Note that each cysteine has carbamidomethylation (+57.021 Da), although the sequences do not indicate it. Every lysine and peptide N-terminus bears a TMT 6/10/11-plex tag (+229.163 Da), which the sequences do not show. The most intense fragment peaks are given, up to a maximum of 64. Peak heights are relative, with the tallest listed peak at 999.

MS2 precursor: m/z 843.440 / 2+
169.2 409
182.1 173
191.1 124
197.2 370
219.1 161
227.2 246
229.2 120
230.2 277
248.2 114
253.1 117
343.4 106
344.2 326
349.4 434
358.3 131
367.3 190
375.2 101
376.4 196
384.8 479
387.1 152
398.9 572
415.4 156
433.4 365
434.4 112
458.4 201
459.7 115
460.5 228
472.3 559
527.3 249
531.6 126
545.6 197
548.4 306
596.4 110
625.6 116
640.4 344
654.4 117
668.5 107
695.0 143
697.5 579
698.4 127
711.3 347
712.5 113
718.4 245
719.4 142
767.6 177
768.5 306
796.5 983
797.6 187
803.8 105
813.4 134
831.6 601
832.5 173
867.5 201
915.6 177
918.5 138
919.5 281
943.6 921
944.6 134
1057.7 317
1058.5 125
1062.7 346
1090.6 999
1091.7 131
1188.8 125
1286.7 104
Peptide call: HCLGVFFPVFAY, 99%
Theoretical neutral mass: 1684.8639 Da | Share of listed intensity explained: 39% | Cleavages seen: 10 of 11 | Protein match: Condensin complex subunit 3 (NCAPG, Q9BPX3) | Location: 750-761 | Peptide ends: one end was not made by the enzyme | Order not shown by the fragments: P8-V9
Identified fragments: 1090.6 -> b7; 796.5 -> b5; 943.6 -> b6; 697.5 -> b4; 472.3 -> b6++; 640.4 -> b3; 768.5 -> a5; 527.3 -> b2; 367.3 -> b1; 797.6 -> b5 13C; 915.6 -> a6; 182.1 -> y1; 944.6 -> b6 13C; 1091.7 -> b7 13C; 698.4 -> b4 13C; 253.1 -> y2; 596.4 -> y5; 1286.7 -> b9

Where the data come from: Source species: Homo sapiens. For digestion, trypsin was used. Recorded with HCD fragmentation (instrument: Orbitrap Fusion). Fragment masses are of low resolution, good to about 0.5 m/z.